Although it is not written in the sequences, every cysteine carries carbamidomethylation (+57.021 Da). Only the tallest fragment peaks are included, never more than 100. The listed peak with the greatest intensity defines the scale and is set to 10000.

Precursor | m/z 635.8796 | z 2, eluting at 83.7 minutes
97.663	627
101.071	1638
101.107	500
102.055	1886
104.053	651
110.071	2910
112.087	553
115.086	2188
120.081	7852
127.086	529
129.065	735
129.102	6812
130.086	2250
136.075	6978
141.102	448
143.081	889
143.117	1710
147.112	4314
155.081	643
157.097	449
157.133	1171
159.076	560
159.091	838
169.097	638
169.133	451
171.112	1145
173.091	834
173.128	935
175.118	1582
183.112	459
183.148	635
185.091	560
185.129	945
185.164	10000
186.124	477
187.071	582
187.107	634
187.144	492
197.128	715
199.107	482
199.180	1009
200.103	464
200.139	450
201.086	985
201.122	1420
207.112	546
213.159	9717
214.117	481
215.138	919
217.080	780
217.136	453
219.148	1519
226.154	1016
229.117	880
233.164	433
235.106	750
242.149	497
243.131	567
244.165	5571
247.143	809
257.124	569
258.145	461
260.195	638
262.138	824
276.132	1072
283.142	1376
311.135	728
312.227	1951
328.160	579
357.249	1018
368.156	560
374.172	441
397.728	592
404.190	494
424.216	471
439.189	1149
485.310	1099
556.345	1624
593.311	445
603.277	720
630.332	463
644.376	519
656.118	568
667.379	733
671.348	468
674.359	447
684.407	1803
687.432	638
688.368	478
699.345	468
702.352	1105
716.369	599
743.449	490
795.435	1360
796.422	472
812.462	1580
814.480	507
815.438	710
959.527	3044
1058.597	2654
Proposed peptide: VIVFQQAGALPK [firm, 99%]
PTMs: none
Chemical formula: C60H99N15O15
Calculated monoisotopic mass: 1269.7445 Da
Share of listed intensity explained: 56%
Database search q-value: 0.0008
Precursor neutral mass: 1269.745 Da
Order not fixed by the main ion series: V1-I2, G8-A9
Peak assignments: y_1 = 147.112, y_2 = 244.165, y_3 = 357.249, y_5 = 485.310, y_6 = 556.345, y_7 = 684.407, y_8 = 812.462, y_9 = 959.527, y_10 = 1058.597, b_2 = 213.159, b_3 = 312.227, y_1-H2O = 129.102, y_1-NH3 = 130.086, y_2-H2O = 226.154, y_7-NH3 = 667.379, y_8-NH3 = 795.435, a_2 = 185.164, int(AG) = 129.065, int(AL-CO) = 157.133, int(AL) = 185.129, int(QA) = 200.103, int(VF-CO) = 219.148, int(GAL) = 242.149, int(VF) = 247.143, int(QQ) = 257.124, int(FQ) = 276.132, int(QQA) = 328.160, int(FQQ) = 404.190, imm(Q) = 101.071, imm(K) = 101.107, imm(F) = 120.081

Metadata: Peptides were produced with trypsin as the protease. MS/MS on Q Exactive Plus, fragmentation by HCD.